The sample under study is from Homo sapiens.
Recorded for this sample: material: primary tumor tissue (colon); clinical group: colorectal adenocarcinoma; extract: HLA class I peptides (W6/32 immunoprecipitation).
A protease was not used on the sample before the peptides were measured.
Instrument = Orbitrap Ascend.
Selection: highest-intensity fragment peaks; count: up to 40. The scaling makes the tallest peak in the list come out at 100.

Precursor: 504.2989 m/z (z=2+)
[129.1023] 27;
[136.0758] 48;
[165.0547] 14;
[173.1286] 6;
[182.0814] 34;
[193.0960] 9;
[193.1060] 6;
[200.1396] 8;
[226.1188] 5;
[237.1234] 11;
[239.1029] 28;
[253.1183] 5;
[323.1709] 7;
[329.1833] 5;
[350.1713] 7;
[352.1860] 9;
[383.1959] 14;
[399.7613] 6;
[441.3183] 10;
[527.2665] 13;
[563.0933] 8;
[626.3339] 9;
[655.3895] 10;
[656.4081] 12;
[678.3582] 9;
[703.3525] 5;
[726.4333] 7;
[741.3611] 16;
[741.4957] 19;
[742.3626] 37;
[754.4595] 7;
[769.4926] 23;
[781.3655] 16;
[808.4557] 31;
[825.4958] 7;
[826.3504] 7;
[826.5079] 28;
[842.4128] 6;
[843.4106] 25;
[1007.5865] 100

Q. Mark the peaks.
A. 182.0814 [y1 +Y], 239.1029 [y2 +G], 352.1860 [y3 +L], 808.4557 [y7], 200.1396 [b2 +AK], 441.3183 [b4 +KI], 656.4081 [b6 +SQ], 769.4926 [b7 +L], 826.5079 [b8 +G], 741.4957 [a7], 1007.5865 [prec], 329.1833 [internal ISQ], 136.0758 [immonium Y]

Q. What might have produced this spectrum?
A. AKKISQLGY
Match confidence: very strong

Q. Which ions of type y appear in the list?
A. y1, y2, y3 and y7.